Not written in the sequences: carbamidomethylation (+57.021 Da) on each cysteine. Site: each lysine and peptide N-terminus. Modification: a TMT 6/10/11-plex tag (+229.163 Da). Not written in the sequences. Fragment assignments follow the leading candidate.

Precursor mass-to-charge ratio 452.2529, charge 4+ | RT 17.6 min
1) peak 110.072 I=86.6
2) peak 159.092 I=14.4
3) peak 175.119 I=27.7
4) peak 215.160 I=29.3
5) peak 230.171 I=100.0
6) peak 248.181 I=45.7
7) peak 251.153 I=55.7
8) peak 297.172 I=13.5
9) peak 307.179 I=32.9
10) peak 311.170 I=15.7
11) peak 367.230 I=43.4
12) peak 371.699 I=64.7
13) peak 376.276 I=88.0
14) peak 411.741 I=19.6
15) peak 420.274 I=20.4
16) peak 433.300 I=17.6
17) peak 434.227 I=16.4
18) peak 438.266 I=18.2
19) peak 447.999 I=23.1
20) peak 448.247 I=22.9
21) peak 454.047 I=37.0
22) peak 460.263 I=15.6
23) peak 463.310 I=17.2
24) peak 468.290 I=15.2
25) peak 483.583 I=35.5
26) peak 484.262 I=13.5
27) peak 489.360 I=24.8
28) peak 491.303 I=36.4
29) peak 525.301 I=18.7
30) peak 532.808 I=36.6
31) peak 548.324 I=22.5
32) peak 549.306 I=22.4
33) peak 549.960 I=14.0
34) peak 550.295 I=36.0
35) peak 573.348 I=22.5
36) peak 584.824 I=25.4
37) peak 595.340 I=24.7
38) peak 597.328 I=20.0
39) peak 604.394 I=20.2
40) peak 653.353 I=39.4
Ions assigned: no ion series assigned
Peptide matches: no confident match

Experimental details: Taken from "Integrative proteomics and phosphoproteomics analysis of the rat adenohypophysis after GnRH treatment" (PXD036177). The biological source of the sample is Rattus norvegicus. Sample details: material: adenohypophysis; multiplexed conditions: negative control and GnRH (gonadorelin) treated. Protease used: trypsin. Instrument and fragmentation method: Q Exactive HF, HCD.